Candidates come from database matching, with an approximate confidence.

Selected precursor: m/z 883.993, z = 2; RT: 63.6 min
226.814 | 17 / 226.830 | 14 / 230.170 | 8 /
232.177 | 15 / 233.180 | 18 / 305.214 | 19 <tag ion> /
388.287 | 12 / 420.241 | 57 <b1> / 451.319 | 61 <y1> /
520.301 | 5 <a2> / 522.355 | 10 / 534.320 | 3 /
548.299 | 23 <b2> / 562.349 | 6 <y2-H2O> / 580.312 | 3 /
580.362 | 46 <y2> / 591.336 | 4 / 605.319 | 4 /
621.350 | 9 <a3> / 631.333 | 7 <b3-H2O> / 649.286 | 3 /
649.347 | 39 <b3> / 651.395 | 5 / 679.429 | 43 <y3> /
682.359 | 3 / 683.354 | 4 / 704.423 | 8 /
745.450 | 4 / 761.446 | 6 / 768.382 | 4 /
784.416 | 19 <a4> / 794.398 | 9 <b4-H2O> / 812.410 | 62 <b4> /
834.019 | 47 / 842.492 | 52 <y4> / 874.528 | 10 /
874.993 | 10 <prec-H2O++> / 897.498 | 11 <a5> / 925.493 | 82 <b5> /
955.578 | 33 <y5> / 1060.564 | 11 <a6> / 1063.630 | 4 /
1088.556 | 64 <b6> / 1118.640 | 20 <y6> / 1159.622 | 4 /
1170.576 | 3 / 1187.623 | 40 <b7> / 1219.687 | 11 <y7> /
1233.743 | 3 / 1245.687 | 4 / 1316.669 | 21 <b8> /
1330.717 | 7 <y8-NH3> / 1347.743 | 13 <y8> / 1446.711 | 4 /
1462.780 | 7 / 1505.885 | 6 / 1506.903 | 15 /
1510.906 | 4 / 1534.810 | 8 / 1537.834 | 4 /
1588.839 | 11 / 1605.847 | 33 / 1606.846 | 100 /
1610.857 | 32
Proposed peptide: [+304.2071]-DQTYLYVEK[+304.2071], firm, 99%
Matched intensity: 64%; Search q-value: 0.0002; Residues the ladder does not order: none

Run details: Proteolytic enzyme: trypsin. Spectra from Orbitrap Fusion Lumos.